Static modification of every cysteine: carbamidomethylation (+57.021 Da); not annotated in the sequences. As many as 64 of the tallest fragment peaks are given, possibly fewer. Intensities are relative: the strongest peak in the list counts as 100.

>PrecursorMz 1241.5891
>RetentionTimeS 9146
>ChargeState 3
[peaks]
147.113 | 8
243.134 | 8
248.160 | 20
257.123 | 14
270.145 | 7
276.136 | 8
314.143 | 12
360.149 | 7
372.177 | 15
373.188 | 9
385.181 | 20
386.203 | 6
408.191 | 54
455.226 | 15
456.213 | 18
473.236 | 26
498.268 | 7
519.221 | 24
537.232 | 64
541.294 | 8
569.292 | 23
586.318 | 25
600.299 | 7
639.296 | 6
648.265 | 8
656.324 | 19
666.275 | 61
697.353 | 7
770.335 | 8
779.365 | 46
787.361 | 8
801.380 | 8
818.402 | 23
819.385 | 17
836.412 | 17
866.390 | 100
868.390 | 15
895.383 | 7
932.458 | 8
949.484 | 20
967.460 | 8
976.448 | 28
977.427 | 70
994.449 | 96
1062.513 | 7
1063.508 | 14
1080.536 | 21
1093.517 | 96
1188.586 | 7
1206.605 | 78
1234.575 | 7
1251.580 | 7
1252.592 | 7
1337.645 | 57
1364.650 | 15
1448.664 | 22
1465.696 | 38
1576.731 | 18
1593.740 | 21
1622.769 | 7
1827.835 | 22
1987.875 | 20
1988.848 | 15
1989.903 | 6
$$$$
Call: LSSANISYLMGNLEEICSFQQMLVQSLEECTK
Reliability: secure, 99%
Alternative assignments: nothing close
Monoisotopic mass: 3721.7348 Da; Precursor mass error: +2.9 ppm; Explained intensity: 83%; Bond coverage: 18 of 31; Species: Homo sapiens; Neutral mass: 3721.745 Da; Residues the ladder does not order: L1-N5, S7-Y8, L9-M10, G11-E15, C17-Q20
Labelled peaks: 147.113 y1+, 248.160 y2+, 408.191 y3+, 537.232 y4+, 666.275 y5+, 779.365 y6+, 866.390 y7+, 994.449 y8+, 1093.517 y9+, 1206.605 y10+, 1337.645 y11+, 1465.696 y12+, 1987.875 y16+, 473.236 b5+, 586.318 b6+, 836.412 b8+, 1080.536 b10+, 1622.769 b15+, 519.221 y4-H2O+, 648.265 y5-H2O+, 976.448 y8-H2O+, 977.427 y8-NH3+, 1188.586 y10-H2O+, 1448.664 y12-NH3+, 1576.731 y13-NH3+, 270.145 b3-H2O+, 455.226 b5-H2O+, 456.213 b5-NH3+, 569.292 b6-NH3+, 656.324 b7-NH3+, 818.402 b8-H2O+, 819.385 b8-NH3+, 1063.508 b10-NH3+, 1234.575 b12-NH3+, 243.134 LE internal, 257.123 QQ internal, 276.136 FQ internal, 360.149 SSAN internal, 372.177 LEE internal, 373.188 QML internal, 386.203 SANI internal

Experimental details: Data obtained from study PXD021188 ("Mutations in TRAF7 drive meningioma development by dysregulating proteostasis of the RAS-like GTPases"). The biological material was derived from Homo sapiens. Sample conditions: material: primary meningeal cells; extract: tryptic digest, total proteome. Enzymatic digestion was performed using trypsin. Data were collected on Q Exactive HF.